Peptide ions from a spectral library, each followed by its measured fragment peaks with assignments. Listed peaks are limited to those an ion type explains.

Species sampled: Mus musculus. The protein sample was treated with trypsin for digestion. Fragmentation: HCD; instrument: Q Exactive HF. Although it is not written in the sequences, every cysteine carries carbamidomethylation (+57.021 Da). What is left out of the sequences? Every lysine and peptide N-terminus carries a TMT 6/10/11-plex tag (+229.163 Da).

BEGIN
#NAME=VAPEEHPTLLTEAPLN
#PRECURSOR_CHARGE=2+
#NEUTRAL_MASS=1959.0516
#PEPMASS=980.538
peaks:
133.061 ... 14 = y1; 229.119 ... 9 = y2-NH3;
230.170 ... 99 = cleaved tag; 246.145 ... 32 = y2;
326.172 ... 9 = y3-NH3; 329.238 ... 59 = b1;
343.198 ... 34 = y3; 372.281 ... 11 = a2;
400.276 ... 77 = b2; 536.786 ... 34 = b8-H2O++;
537.287 ... 36 = b8-H2O++ isotope; 545.789 ... 13 = b8++;
626.372 ... 18 = b4; 727.419 ... 15 = a5;
755.414 ... 100 = b5; 864.479 ... 41 = a6;
892.475 ... 67 = b6
END
Reliability: confident, 99%

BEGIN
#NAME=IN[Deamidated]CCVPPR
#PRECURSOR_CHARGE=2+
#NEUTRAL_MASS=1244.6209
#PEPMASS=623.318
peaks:
133.043 ... 20 = imm(C(cam)); 158.093 ... 10 = y1-NH3;
175.119 ... 53 = y1; 195.113 ... 8 = int PP;
230.170 ... 100 = cleaved tag; 254.161 ... 4 = y2-H2O;
255.145 ... 41 = y2-NH3; 272.172 ... 13 = y2;
276.065 ... 6 = int N[Deamidated]C; 315.259 ... 20 = a1;
321.068 ... 3 = int CC; 343.254 ... 15 = b1;
351.214 ... 3 = y3-H2O; 352.198 ... 73 = y3-NH3;
369.225 ... 43 = y3; 436.096 ... 9 = int N[Deamidated]CC;
458.281 ... 40 = b2; 468.293 ... 11 = y4;
590.318 ... 4 = a3; 618.312 ... 27 = b3;
628.325 ... 4 = y5; 750.349 ... 40 = a4;
778.343 ... 50 = b4; 788.354 ... 49 = y6;
849.417 ... 17 = a5; 877.410 ... 15 = b5;
886.353 ... 3 = y7-NH3; 903.380 ... 16 = y7
END
Reliability: confident, 99%